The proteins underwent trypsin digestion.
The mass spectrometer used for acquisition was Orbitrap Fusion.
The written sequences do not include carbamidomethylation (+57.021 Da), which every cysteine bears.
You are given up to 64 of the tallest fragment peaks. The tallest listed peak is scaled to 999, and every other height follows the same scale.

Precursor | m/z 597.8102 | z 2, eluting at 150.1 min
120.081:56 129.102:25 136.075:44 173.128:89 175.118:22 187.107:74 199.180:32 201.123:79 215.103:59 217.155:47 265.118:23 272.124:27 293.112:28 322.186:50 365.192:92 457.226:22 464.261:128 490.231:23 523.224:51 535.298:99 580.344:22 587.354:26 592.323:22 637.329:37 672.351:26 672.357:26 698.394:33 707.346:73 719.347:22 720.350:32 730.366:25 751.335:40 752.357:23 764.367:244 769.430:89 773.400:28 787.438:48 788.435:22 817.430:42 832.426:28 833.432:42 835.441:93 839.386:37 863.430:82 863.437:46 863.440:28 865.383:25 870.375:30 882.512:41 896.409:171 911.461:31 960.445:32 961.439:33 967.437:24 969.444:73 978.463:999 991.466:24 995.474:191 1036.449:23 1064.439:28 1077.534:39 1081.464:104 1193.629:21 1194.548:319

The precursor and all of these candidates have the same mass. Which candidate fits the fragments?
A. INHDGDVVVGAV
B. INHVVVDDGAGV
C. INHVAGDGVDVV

Answer: C (INHVAGDGVDVV).

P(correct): 99%
Assignments: y2+ +VV at 217.16; b3+ +INH at 365.19; b4+ +V at 464.26; b5+ +A at 535.30; b6+ +G at 592.32; b7+ +D at 707.35; b8+ +G at 764.37; b9+ +V at 863.44; b10+ +D at 978.46; b11+ +V at 1077.53; b10-H2O+ at 960.45; b10-NH3+ at 961.44; a9+ at 835.44; VD-CO internal at 187.11; VD internal at 215.10; DGV internal at 272.12